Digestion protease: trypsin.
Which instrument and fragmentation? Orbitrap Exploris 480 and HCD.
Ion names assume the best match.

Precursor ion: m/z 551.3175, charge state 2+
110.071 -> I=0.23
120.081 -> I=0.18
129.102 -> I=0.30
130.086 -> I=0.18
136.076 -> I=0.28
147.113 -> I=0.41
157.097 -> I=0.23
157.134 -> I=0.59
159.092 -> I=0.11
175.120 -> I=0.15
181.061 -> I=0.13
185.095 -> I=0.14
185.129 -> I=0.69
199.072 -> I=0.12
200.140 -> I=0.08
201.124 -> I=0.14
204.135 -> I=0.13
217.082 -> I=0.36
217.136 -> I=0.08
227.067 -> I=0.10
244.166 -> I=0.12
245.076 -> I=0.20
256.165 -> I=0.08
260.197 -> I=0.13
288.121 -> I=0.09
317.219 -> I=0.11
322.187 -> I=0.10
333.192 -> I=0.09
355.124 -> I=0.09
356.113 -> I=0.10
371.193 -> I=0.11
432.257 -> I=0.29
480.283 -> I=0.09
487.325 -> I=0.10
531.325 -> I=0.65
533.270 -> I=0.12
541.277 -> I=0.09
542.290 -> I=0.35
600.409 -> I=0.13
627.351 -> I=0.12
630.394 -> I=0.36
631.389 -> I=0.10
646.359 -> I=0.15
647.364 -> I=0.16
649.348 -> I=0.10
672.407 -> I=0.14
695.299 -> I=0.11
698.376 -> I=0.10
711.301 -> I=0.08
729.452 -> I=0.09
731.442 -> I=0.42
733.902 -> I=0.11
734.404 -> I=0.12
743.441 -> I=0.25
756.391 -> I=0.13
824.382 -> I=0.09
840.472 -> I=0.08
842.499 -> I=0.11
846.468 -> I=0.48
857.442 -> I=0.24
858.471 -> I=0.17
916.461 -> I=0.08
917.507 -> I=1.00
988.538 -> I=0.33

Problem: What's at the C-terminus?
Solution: R, that is, arginine.

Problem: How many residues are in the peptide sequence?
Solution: 11 residues in total.

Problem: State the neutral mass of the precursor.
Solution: Evaluating 2 × (m/z − 1.00728) gives 1100.620 Da.

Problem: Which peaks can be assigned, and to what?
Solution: a(2) (157.134); y(1) (175.120); b(2) (185.129); DT-H2O internal (199.072); TV internal (201.124); DT internal (217.082); b(3) (256.165); ADT internal (288.121); b(4) (371.193); y(4) (432.257); y(5) (531.325); y(6) (630.394); y(7) (731.442); y(8) (846.468); y(9) (917.507); y(10) (988.538)

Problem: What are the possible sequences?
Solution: LAADTVVSLGR (prob. 0.99)

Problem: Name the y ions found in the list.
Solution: y1, y4, y5, y6, y7, y8, y9 and y10.

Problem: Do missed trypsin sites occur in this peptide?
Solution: None were missed.

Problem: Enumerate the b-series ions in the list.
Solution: b2, b3 and b4.